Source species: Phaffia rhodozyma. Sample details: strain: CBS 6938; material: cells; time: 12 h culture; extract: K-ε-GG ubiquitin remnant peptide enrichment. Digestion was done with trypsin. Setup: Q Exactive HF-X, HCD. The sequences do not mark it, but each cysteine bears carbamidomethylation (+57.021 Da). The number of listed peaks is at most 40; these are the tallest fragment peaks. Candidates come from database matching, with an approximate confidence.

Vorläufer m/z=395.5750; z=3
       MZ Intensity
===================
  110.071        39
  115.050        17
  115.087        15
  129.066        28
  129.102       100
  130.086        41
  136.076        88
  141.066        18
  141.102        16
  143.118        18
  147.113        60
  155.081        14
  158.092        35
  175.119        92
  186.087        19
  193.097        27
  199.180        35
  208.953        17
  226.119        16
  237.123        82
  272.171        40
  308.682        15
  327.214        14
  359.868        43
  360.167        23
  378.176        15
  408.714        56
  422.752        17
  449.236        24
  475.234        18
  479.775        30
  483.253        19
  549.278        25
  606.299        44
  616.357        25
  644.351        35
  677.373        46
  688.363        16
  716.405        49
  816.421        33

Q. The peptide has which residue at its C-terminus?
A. Arginine, i.e. R.

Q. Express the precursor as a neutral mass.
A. A neutral mass of 1183.703 Da follows from (m/z − 1.00728) × 3.

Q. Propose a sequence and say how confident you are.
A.
  LINKGEK(+114.04)IR - very strong

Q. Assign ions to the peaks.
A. y1 at 175.12 | y5 at 716.41 | y6^2+ at 422.75 | y7^2+ at 479.78 | y1-NH3 at 158.09 | a2 at 199.18

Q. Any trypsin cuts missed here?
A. Yes; the enzyme missed 1, after K4.

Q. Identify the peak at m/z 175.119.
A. It is y1 at m/z 175.119: the last residue (R), charge 1+.

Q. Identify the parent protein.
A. Putative phospholipase (A0A0F7SND7), residues 248 to 256.